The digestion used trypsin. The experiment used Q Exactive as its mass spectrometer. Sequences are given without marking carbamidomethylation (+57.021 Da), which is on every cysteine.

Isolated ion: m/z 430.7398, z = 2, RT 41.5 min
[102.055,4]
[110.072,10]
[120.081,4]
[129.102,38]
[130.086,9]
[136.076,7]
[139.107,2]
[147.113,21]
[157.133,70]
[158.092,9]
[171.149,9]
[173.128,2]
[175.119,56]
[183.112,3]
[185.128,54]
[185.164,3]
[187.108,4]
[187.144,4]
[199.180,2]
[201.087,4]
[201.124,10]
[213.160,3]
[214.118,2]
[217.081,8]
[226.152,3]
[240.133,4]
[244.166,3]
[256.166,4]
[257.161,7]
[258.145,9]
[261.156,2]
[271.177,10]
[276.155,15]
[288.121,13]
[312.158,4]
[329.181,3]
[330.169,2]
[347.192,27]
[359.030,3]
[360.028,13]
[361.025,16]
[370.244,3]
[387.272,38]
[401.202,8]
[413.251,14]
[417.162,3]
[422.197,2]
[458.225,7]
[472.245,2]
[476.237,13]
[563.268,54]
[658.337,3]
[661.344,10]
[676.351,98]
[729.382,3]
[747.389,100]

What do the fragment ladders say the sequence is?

The neutral mass calculated from the precursor m/z 430.7398 and charge 2+ is 859.465 Da.

y ladder as read from the C-terminus, with water plus a proton (19.018) as the base:
y1 147.113: +128.095 = K
y2 276.155: +129.042 = E
y3 347.192: +71.037 = A
y4 476.237: +129.045 = E
y5 563.268: +87.031 = S
y6 676.351: +113.083 = L/I
y7 747.389: +71.038 = A
Last y ion to whole peptide (MH+): 113.08 = L/I

Matched to IALSEAEK, 859.465 Da calc. The masses do not tell L from I, so that choice is not read from the ladders.

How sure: 99%
Fragment ions: imm(E) at 102.055; y_1-H2O at 129.102; y_1-NH3 at 130.086; y_1 at 147.113; a_2 at 157.133; int LS-CO at 173.128; int LS-H2O at 183.112; b_2 at 185.128; int EA at 201.087; int LS at 201.124; int SE at 217.081; y_2-H2O at 258.145; y_2 at 276.155; int SEA at 288.121; y_3-H2O at 329.181; y_3-NH3 at 330.169; y_3 at 347.192; int ALSE at 401.202; int SEAE at 417.162; y_4-H2O at 458.225; y_4 at 476.237; y_5 at 563.268; y_6-H2O at 658.337; y_6 at 676.351; y_7-H2O at 729.382; y_7 at 747.389